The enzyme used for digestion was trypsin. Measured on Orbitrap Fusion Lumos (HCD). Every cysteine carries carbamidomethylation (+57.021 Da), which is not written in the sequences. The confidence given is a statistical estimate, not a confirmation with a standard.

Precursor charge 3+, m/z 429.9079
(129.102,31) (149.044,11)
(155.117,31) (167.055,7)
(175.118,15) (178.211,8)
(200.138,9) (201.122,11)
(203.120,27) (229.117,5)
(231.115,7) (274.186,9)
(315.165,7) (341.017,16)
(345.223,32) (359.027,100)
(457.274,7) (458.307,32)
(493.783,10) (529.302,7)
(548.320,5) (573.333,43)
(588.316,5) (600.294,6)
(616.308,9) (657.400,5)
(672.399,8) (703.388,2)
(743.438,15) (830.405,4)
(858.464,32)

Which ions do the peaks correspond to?
175.12 [y1 +R], 274.19 [y2 +V], 345.22 [y3 +A], 458.31 [y4 +L], 573.33 [y5 +D], 672.40 [y6 +V], 743.44 [y7 +A], 858.46 [y8 +D], 493.78 [y9++ +K], 529.30 [y10++ +A], 231.12 [b2 +VM], 616.31 [b6], 830.41 [b8 +VD], 203.12 [a2], 588.32 [a6], 200.14 [internal AK], 201.12 [internal DL-CO], 229.12 [internal DL], 315.17 [internal AKD]

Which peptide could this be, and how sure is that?
VMAKDAVDLAVR
ID confidence: 99%
Also possible: -

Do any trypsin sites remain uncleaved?
Uncut after K4; total 1.